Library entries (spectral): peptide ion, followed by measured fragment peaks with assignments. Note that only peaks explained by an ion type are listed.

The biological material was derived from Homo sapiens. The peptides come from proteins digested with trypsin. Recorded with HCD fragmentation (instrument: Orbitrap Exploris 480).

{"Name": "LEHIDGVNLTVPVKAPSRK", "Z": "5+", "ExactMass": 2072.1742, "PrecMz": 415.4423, "mz": [129.102, 130.086, 169.134, 173.129, 183.113, 197.129, 200.140, 201.124, 215.140, 228.170, 244.157, 279.672, 294.856, 325.224, 327.200, 343.719, 362.180, 380.193, 382.701, 390.244, 393.254, 396.261, 439.721, 441.780, 487.297, 491.313, 493.278, 541.317, 558.336, 608.305, 665.322, 669.405, 686.429, 736.403, 746.378, 764.389, 785.499, 878.434, 882.561], "rel": [77, 5, 67, 13, 7, 34, 8, 5, 5, 5, 5, 5, 33, 5, 7, 28, 5, 19, 4, 5, 13, 13, 23, 100, 51, 19, 9, 7, 70, 8, 27, 5, 69, 10, 6, 35, 14, 38, 11], "assignment": ["y1-H2O", "y1-NH3", "VP-CO internal", "TV-CO internal", "TV-H2O internal", "VP internal", "KA internal", "TV internal", "a2", "VK internal", "y4++", "y5++", "y8+++", "PVK internal", "VNL internal", "y6++", "b3-H2O", "b3", "b7++", "y3", "y7++", "PVKA internal", "b8++", "y8++", "y4", "y9++", "b4", "y5-NH3", "y5", "b5", "b6", "y6-NH3", "y6", "a7", "b7-H2O", "b7", "y7", "b8", "y8"]}
Chance of being right: 99%

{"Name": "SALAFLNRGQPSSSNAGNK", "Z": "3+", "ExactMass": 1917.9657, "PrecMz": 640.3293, "mz": [120.081, 129.102, 130.086, 131.081, 147.113, 157.133, 159.076, 185.129, 226.118, 244.165, 261.155, 272.160, 318.177, 343.197, 389.213, 431.207, 456.234, 590.286, 658.817, 659.320, 677.323, 715.358, 764.351, 780.385, 788.893, 815.399, 815.903, 824.412, 861.404, 880.952, 1030.581, 1058.562], "rel": [36, 100, 17, 51, 33, 22, 60, 19, 12, 20, 17, 67, 19, 18, 15, 16, 10, 8, 22, 24, 18, 49, 18, 17, 78, 9, 12, 83, 55, 19, 11, 14], "assignment": ["immonium F", "y1-H2O", "y1-NH3", "y2++", "y1", "AL-CO internal", "b2", "AL internal", "QP internal", "a3", "y2", "b3", "y3", "b4", "y4", "y9++", "NRGQ internal", "y6", "y13++", "y13++ M+1", "y7", "y14++", "y8", "y15-NH3++", "y15++", "y16-H2O++", "y16-NH3++", "y16++", "y9", "y17++", "a10", "b10"]}
Chance of being right: 99%

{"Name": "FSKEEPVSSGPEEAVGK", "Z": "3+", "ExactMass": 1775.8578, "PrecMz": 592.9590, "mz": [120.081, 129.102, 130.086, 147.113, 204.135, 207.114, 235.111, 356.144, 359.674, 365.192, 374.240, 393.703, 427.179, 503.282, 621.283, 632.321, 718.340, 729.378, 786.398, 817.405, 873.426, 874.433, 960.462], "rel": [100, 78, 17, 22, 42, 12, 13, 14, 75, 72, 35, 14, 14, 25, 54, 21, 21, 58, 51, 11, 18, 20, 55], "assignment": ["immonium F", "y1-H2O", "y1-NH3", "y1", "y2", "a2", "b2", "EEP internal", "b6++", "y7++", "y4", "y8++", "PEEA internal", "y5", "b5", "y6", "b6", "y7", "y8", "b7", "y9", "y9 M+1", "y10"]}
Chance of being right: 99%

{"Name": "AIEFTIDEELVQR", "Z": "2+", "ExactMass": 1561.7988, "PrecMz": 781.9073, "mz": [120.081, 157.133, 175.119, 185.128, 187.143, 201.124, 215.139, 228.134, 229.117, 231.113, 243.133, 249.123, 277.118, 303.177, 314.171, 360.153, 378.165, 402.246, 515.331, 544.270, 644.373, 773.412, 888.440, 1001.524, 1102.571, 1249.637, 1360.676, 1378.681], "rel": [62, 100, 39, 78, 8, 13, 9, 7, 7, 7, 10, 20, 7, 15, 34, 16, 6, 10, 16, 8, 18, 37, 94, 67, 83, 60, 12, 40], "assignment": ["immonium F", "a2", "y1", "b2", "TI-CO internal", "ID-CO internal", "TI internal", "VQ internal", "ID internal", "FT-H2O internal", "IE internal", "FT internal", "EF internal", "y2", "b3", "EFT-H2O internal", "EFT internal", "y3", "y4", "b5-H2O", "y5", "y6", "y7", "y8", "y9", "y10", "y11-H2O", "y11"]}
Chance of being right: 99%